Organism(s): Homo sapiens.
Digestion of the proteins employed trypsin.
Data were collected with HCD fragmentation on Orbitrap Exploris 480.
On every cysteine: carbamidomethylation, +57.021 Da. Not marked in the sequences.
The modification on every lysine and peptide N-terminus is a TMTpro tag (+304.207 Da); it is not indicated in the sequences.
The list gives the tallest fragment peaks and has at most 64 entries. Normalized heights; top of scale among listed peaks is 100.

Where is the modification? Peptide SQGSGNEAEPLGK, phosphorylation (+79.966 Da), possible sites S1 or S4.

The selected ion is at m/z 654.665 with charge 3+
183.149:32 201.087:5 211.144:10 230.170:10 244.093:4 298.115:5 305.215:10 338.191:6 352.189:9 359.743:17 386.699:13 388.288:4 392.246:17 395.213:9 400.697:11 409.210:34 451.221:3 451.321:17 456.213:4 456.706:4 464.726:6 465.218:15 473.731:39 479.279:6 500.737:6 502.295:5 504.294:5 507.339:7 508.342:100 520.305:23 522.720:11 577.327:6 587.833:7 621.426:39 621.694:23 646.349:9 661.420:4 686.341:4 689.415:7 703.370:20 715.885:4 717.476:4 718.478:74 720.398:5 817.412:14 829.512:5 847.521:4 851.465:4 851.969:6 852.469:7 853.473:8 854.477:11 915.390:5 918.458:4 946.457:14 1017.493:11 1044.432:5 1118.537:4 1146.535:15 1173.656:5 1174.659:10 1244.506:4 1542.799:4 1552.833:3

Site assignment: S4 (SQGS(+79.97)GNEAEPLGK). The observation of b1 at 392.246, b2 at 520.305 and b3 at 577.327 is consistent with S4 and inconsistent with S1.

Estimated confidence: 99%
Assigned peaks: int PL-CO 183.149; int EA 201.087; int PL 211.144; int NE 244.093; tag ion 305.215; y4++ 359.743; b1 392.246; y1 451.321; b2-H2O 502.295; y2 508.342; b2 520.305; b3 577.327; y3 621.426; b4-H3PO4 646.349; b5-H3PO4 703.370; y4 718.478; b6-H3PO4 817.412; y5-H2O 829.512; y5 847.521; b6 915.390; b7-H3PO4 946.457; b8-H3PO4 1017.493; b7 1044.432; b9-H3PO4 1146.535; b9 1244.506